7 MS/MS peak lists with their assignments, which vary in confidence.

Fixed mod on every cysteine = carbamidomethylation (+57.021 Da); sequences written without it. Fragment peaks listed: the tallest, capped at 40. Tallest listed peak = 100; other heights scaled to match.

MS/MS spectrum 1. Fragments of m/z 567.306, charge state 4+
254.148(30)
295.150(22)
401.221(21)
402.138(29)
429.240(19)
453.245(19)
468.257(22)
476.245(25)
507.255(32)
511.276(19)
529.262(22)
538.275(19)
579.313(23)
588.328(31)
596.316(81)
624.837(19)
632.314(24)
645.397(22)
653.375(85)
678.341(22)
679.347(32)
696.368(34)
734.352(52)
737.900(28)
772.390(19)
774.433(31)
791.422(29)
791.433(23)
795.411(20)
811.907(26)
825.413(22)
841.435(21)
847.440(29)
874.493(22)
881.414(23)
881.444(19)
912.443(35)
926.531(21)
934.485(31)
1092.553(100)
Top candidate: ILFSALETSLVGTSGHDLIHR
Estimated confidence: highly likely
Modifications: none; Formula: C101H164N28O31; Calculated mass: 2265.2117 Da; Taxon: Mus musculus; Observed mass: 2265.195 Da
Ions assigned:
254.148(30) "?"
295.150(22) "y(2)-NH3"
401.221(21) "?"
402.138(29) "?"
429.240(19) "?"
453.245(19) "?"
468.257(22) "?"
476.245(25) "?"
507.255(32) "?"
511.276(19) "?"
529.262(22) "?"
538.275(19) "y(10)-NH3++"
579.313(23) "?"
588.328(31) "?"
596.316(81) "y(11)++"
624.837(19) "?"
632.314(24) "?"
645.397(22) "b(6)"
653.375(85) "y(5)"
678.341(22) "?"
679.347(32) "?"
696.368(34) "y(13)++"
734.352(52) "?"
737.900(28) "y(14)-H2O++"
772.390(19) "?"
774.433(31) "b(7)"
791.422(29) "?"
791.433(23) "?"
795.411(20) "?"
811.907(26) "?"
825.413(22) "?"
841.435(21) "?"
847.440(29) "y(7)"
874.493(22) "?"
881.414(23) "?"
881.444(19) "?"
912.443(35) "?"
926.531(21) "?"
934.485(31) "y(8)"
1092.553(100) "y(10)"

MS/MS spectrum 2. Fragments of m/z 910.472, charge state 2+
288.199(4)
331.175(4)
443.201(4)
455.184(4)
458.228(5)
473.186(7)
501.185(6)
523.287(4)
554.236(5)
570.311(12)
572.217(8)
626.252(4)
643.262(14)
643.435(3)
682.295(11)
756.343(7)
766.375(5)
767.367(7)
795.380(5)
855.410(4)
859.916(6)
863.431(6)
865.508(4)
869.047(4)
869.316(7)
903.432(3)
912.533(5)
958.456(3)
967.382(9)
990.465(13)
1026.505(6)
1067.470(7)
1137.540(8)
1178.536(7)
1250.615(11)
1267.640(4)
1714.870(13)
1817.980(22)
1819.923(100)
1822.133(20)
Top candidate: DIVELLFSHGADVNYK
Estimated confidence: highly likely
Modifications: none; Formula: C83H126N20O26; Calculated mass: 1818.9152 Da; Taxon: Mus musculus; Observed mass: 1818.929 Da
Ions assigned:
288.199(4) "?"
331.175(4) "?"
443.201(4) "?"
455.184(4) "?"
458.228(5) "?"
473.186(7) "?"
501.185(6) "?"
523.287(4) "y(4)"
554.236(5) "?"
570.311(12) "b(5)"
572.217(8) "?"
626.252(4) "?"
643.262(14) "?"
643.435(3) "?"
682.295(11) "?"
756.343(7) "?"
766.375(5) "y(7)"
767.367(7) "?"
795.380(5) "?"
855.410(4) "?"
859.916(6) "?"
863.431(6) "?"
865.508(4) "?"
869.047(4) "?"
869.316(7) "?"
903.432(3) "y(8)"
912.533(5) "?"
958.456(3) "?"
967.382(9) "?"
990.465(13) "y(9)"
1026.505(6) "?"
1067.470(7) "?"
1137.540(8) "y(10)"
1178.536(7) "?"
1250.615(11) "y(11)"
1267.640(4) "?"
1714.870(13) "?"
1817.980(22) "?"
1819.923(100) "precursor"
1822.133(20) "?"

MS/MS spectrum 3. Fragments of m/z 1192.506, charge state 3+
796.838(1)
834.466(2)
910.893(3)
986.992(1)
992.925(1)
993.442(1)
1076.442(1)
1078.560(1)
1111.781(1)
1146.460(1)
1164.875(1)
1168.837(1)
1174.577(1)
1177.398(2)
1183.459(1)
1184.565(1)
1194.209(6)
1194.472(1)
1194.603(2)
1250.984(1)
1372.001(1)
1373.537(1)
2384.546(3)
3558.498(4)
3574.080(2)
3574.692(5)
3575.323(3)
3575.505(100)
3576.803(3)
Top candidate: LTCNKPCCDSGDAIYYCATCSEDPGSIYAVK
Estimated confidence: about even
Observed mass: 3574.496 Da
Ions assigned:
796.838(1) "b(14)++"
834.466(2) "y(8)"
910.893(3) "y(16)++"
986.992(1) "?"
992.925(1) "?"
993.442(1) "?"
1076.442(1) "?"
1078.560(1) "y(10)"
1111.781(1) "?"
1146.460(1) "?"
1164.875(1) "?"
1168.837(1) "?"
1174.577(1) "?"
1177.398(2) "?"
1183.459(1) "?"
1184.565(1) "?"
1194.209(6) "?"
1194.472(1) "?"
1194.603(2) "?"
1250.984(1) "?"
1372.001(1) "?"
1373.537(1) "?"
2384.546(3) "?"
3558.498(4) "?"
3574.080(2) "?"
3574.692(5) "?"
3575.323(3) "?"
3575.505(100) "precursor"
3576.803(3) "?"

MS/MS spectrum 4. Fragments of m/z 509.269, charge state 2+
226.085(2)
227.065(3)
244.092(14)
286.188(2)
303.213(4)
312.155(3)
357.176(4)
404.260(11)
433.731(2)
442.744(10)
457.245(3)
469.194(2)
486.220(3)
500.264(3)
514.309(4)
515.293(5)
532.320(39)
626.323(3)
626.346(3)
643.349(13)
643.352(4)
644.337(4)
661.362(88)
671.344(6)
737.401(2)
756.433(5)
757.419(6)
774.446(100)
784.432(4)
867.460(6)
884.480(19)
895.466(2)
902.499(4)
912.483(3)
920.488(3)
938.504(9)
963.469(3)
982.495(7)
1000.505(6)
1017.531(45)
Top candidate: DQLEQTKR
Estimated confidence: almost certain
Modifications: none; Formula: C41H72N14O16; Calculated mass: 1016.5251 Da; Taxon: Mus musculus; Observed mass: 1016.523 Da
Ions assigned:
226.085(2) "?"
227.065(3) "b(2)-NH3"
244.092(14) "b(2)"
286.188(2) "y(2)-NH3"
303.213(4) "y(2)"
312.155(3) "?"
357.176(4) "b(3)"
404.260(11) "y(3)"
433.731(2) "?"
442.744(10) "?"
457.245(3) "?"
469.194(2) "b(4)-NH3"
486.220(3) "b(4)"
500.264(3) "precursor-H2O++"
514.309(4) "y(4)-H2O"
515.293(5) "y(4)-NH3"
532.320(39) "y(4)"
626.323(3) "?"
626.346(3) "?"
643.349(13) "?"
643.352(4) "y(5)-H2O"
644.337(4) "y(5)-NH3"
661.362(88) "y(5)"
671.344(6) "?"
737.401(2) "?"
756.433(5) "y(6)-H2O"
757.419(6) "y(6)-NH3"
774.446(100) "y(6)"
784.432(4) "?"
867.460(6) "?"
884.480(19) "?"
895.466(2) "?"
902.499(4) "y(7)"
912.483(3) "?"
920.488(3) "?"
938.504(9) "?"
963.469(3) "?"
982.495(7) "?"
1000.505(6) "?"
1017.531(45) "precursor"

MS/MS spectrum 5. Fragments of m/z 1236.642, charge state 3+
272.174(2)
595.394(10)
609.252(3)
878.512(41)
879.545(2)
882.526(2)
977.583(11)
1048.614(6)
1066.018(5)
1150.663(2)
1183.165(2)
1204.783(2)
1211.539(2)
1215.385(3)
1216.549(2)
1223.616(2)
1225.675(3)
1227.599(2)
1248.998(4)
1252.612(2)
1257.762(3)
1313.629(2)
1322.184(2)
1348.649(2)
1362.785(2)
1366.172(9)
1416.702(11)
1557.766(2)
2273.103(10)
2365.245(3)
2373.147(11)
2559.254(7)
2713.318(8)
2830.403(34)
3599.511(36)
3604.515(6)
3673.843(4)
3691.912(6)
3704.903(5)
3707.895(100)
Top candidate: ETGGTYPPSPPPHSSPTPAATVAATVSTAVPGEPLLPR
Estimated confidence: about even
Observed mass: 3706.904 Da
Ions assigned:
272.174(2) "y(2)"
595.394(10) "y(5)"
609.252(3) "b(6)"
878.512(41) "y(8)"
879.545(2) "?"
882.526(2) "?"
977.583(11) "y(9)"
1048.614(6) "y(10)"
1066.018(5) "?"
1150.663(2) "?"
1183.165(2) "?"
1204.783(2) "?"
1211.539(2) "?"
1215.385(3) "?"
1216.549(2) "?"
1223.616(2) "?"
1225.675(3) "?"
1227.599(2) "b(26)-H2O++"
1248.998(4) "?"
1252.612(2) "?"
1257.762(3) "?"
1313.629(2) "?"
1322.184(2) "?"
1348.649(2) "?"
1362.785(2) "?"
1366.172(9) "b(29)++"
1416.702(11) "?"
1557.766(2) "?"
2273.103(10) "?"
2365.245(3) "?"
2373.147(11) "b(25)"
2559.254(7) "b(27)"
2713.318(8) "b(29)-H2O"
2830.403(34) "b(30)"
3599.511(36) "?"
3604.515(6) "?"
3673.843(4) "?"
3691.912(6) "?"
3704.903(5) "?"
3707.895(100) "precursor"

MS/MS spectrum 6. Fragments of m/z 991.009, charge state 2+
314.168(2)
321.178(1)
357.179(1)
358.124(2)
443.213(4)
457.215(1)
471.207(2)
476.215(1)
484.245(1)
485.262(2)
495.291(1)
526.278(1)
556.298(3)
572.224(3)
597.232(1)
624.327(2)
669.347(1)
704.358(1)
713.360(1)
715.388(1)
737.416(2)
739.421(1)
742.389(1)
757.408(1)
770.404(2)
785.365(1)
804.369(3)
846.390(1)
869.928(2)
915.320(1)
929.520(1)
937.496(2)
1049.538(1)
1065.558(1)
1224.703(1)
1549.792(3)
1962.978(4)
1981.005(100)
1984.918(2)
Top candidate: LEAELCSLQEALEGYKK
Estimated confidence: highly likely
Modifications: only the fixed ones; Formula: C86H141N21O30S; Calculated mass: 1979.9874 Da; Taxon: Mus musculus; Observed mass: 1980.003 Da
Ions assigned:
314.168(2) "b(3)"
321.178(1) "?"
357.179(1) "?"
358.124(2) "?"
443.213(4) "b(4)"
457.215(1) "?"
471.207(2) "?"
476.215(1) "?"
484.245(1) "?"
485.262(2) "?"
495.291(1) "y(4)"
526.278(1) "?"
556.298(3) "b(5)"
572.224(3) "?"
597.232(1) "?"
624.327(2) "y(5)"
669.347(1) "?"
704.358(1) "y(12)-H2O++"
713.360(1) "y(12)++"
715.388(1) "?"
737.416(2) "y(6)"
739.421(1) "?"
742.389(1) "?"
757.408(1) "?"
770.404(2) "?"
785.365(1) "?"
804.369(3) "?"
846.390(1) "?"
869.928(2) "y(15)++"
915.320(1) "?"
929.520(1) "?"
937.496(2) "y(8)"
1049.538(1) "?"
1065.558(1) "y(9)"
1224.703(1) "?"
1549.792(3) "?"
1962.978(4) "?"
1981.005(100) "?"
1984.918(2) "?"

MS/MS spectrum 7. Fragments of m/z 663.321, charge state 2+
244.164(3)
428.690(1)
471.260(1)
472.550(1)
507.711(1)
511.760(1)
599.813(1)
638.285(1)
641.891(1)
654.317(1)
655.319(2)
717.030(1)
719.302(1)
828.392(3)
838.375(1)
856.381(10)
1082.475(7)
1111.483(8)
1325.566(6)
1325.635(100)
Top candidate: EREPGSAEPEPK
Estimated confidence: about even
Observed mass: 1324.627 Da
Ions assigned:
244.164(3) "y(2)"
428.690(1) "b(8)++"
471.260(1) "?"
472.550(1) "?"
507.711(1) "?"
511.760(1) "?"
599.813(1) "?"
638.285(1) "b(6)-H2O"
641.891(1) "?"
654.317(1) "precursor-H2O++"
655.319(2) "?"
717.030(1) "?"
719.302(1) "?"
828.392(3) "?"
838.375(1) "b(8)-H2O"
856.381(10) "b(8)"
1082.475(7) "b(10)"
1111.483(8) "?"
1325.566(6) "?"
1325.635(100) "precursor"

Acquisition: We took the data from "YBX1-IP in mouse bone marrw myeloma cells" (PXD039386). Taxon: Mus musculus. Proteins interacting with YBX1 were immunoprecipitated from total lysate of mouse bone marrow myeloma cells using a YBX1 antibody and identified by mass spectrometry. Sample details: material: bone marrow myeloma cells; treatment: immunoprecipitation with anti-YBX1 antibody; extract: YBX1 immunoprecipitate, in-gel trypsin digest. Protein digestion was performed with trypsin. Instrument = Q Exactive HF; fragmentation = CID.